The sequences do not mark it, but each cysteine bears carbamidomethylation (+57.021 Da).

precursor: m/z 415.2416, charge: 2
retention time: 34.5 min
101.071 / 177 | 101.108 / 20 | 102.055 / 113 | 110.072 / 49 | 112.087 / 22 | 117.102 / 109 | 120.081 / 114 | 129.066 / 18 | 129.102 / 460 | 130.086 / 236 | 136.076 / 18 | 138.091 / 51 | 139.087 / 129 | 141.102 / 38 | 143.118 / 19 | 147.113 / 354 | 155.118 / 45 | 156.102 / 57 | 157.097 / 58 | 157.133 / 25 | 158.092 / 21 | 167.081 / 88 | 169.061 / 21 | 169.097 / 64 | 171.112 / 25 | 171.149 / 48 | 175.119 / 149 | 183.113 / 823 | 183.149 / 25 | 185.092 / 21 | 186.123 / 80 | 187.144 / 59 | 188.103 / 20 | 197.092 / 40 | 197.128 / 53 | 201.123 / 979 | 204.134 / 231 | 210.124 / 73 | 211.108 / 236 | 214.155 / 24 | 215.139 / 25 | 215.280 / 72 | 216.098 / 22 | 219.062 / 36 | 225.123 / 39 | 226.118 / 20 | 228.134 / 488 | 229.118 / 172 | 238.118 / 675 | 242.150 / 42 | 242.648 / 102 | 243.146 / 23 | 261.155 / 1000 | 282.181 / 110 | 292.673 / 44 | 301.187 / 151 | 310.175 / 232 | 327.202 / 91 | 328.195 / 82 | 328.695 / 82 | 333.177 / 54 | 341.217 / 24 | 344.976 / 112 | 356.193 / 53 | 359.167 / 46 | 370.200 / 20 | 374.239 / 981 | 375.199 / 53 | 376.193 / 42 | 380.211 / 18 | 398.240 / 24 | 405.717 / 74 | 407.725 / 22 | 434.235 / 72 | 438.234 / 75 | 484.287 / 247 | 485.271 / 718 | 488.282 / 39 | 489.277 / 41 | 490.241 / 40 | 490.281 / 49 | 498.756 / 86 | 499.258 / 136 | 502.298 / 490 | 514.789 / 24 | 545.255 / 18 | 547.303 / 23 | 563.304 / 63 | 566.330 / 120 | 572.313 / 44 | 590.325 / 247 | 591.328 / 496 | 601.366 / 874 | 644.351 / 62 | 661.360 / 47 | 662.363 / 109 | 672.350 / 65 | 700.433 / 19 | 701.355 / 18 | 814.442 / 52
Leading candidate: EVVQLGGK [0.99]
Matched intensity: 58%
Backbone bonds with an ion: 7 of 7
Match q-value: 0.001
Source protein: Endonuclease 8-like 1 (Neil1, Q8K4Q6)
Organism: Mus musculus
Neutral mass: 828.469 Da
Residues the ladder does not order: none
Peaks accounted for: y3 (261.155), y4 (374.239), a2 (201.123), y6 (601.366), y5-NH3 (485.271), y5 (502.298), int(VQ) (228.134), y1-H2O (129.102), y1 (147.113), b2-H2O (211.108), y1-NH3 (130.086), b3-H2O (310.175), y2 (204.134), immonium Q (101.071), b2 (229.118), y6(2+) (301.187), a1 (102.055), int(VVQ) (327.202), y2-H2O (186.123), b4-H2O (438.234), int(QLGG) (356.193), y6-NH3(2+) (292.673), int(QL) (242.150), int(LG) (171.112), int(VQLG) (398.240), int(VQL) (341.217), int(QL-CO) (214.155), y3-H2O (243.146), immonium K (101.108), int(LG-CO) (143.118), y7 (700.433)

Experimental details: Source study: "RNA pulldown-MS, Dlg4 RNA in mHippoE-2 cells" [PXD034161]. Source species: Mus musculus. Recorded for this sample: strain: mHippoE-2; material: hippocampal cell line lysate; extract: RNA pulldown, streptavidin-agarose, biotin elution. The protein sample was treated with trypsin for digestion. Data acquired on Q Exactive HF.